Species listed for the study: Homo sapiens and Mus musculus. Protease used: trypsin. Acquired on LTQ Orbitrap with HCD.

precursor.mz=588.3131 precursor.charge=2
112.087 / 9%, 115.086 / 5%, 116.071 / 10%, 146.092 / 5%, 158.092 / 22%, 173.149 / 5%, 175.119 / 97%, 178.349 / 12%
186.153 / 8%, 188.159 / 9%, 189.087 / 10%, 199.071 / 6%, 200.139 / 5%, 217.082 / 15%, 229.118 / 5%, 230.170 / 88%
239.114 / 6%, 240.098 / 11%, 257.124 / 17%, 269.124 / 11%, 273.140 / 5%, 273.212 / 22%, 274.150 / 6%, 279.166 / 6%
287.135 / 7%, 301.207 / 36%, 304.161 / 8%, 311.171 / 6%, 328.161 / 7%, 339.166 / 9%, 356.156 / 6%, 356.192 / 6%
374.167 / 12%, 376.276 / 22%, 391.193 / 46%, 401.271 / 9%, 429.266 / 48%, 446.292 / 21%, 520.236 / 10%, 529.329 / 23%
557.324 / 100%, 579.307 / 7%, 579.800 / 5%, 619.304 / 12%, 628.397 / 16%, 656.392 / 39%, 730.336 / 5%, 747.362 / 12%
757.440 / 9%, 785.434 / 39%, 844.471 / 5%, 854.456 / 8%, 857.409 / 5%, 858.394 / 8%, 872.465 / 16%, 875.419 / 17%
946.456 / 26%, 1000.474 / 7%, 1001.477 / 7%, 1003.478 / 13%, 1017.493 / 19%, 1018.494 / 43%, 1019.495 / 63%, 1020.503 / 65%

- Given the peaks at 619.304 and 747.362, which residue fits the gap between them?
  The spacing of 128.058 matches glutamine (Q), whose residue mass is 128.059.

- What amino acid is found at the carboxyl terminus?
  R = arginine.

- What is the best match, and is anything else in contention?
  [TMT6plex]-AQQVESER (0.99)

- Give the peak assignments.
  112.087 = imm(R-NH3), 158.092 = y1-NH3, 175.119 = y1, 189.087 = int. ES-CO, 199.071 = int. ES-H2O, 217.082 = int. ES, 229.118 = int. VE, 230.170 = intact tag, 257.124 = int. QQ, 273.212 = a1, 287.135 = y2-NH3, 301.207 = b1, 304.161 = y2, 356.192 = int. QQV, 374.167 = y3-NH3, 391.193 = y3, 401.271 = a2, 429.266 = b2, 520.236 = y4, 529.329 = a3, 557.324 = b3, 579.307 = p-H2O++, 579.800 = p-NH3++, 619.304 = y5, 628.397 = a4, 656.392 = b4, 730.336 = y6-NH3, 747.362 = y6, 757.440 = a5, 785.434 = b5, 844.471 = a6, 854.456 = b6-H2O, 857.409 = y7-H2O, 858.394 = y7-NH3, 872.465 = b6, 875.419 = y7

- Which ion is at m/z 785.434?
  m/z 785.434 is assigned as b5, that is, the first 5 residues (AQQVE), charge 1+.

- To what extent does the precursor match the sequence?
  The computed m/z is 588.3145; the error is therefore -2.4 ppm.

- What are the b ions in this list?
  b1, b2, b3, b4, b5 and b6.